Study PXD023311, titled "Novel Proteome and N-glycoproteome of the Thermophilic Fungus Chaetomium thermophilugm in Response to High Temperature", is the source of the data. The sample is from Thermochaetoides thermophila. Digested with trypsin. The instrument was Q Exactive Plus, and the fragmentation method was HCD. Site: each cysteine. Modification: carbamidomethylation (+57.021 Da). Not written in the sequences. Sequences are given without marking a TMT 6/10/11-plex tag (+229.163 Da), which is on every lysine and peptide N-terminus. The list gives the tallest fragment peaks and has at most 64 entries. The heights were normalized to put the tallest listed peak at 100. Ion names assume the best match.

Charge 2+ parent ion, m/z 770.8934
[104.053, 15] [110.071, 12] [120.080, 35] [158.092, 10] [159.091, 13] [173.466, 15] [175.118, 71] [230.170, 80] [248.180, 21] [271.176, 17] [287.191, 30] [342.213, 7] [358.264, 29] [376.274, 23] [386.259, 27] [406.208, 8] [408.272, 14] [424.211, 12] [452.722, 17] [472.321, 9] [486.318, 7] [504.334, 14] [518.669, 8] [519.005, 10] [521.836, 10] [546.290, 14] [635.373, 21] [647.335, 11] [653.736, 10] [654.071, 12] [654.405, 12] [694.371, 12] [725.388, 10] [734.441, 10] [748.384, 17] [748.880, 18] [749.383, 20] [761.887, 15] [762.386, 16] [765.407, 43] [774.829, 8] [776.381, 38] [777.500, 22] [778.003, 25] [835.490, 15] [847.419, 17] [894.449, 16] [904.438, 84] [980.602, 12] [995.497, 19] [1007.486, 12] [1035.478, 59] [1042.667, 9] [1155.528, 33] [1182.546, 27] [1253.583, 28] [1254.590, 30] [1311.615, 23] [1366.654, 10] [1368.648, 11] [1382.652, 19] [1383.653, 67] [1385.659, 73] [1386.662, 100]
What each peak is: b7 904.438, cleaved tag 230.170, y1 175.118, b8 1035.478, y7 765.407, b5 776.381, F immonium 120.080, y10 1155.528, y11 1254.590, b1 287.191, a2 358.264, b10 1253.583, b9 1182.546, b2 386.259, y9 995.497, b6 847.419, y7-NH3 748.384, y2-NH3 271.176, prec-NH3++ 762.386, y8 894.449, prec-H2O++ 761.887, M immonium 104.053, b3 546.290, a8 1007.486, y6 694.371, b4 647.335, y1-NH3 158.092, y3-NH3 342.213
Top hit: GVCTEAGMFALR
Est. probability: 99%
Modified residues: only the fixed ones
Monoisotopic mass: 1539.7741 Da
Mass error: -1.2 ppm
Matched intensity: 54%
Source protein: 26S proteasome regulatory subunit 8 homolog (CTHT_0007690, G0RYS1)
Location: 344-355
Measured neutral mass: 1539.772 Da
Order taken from the database: none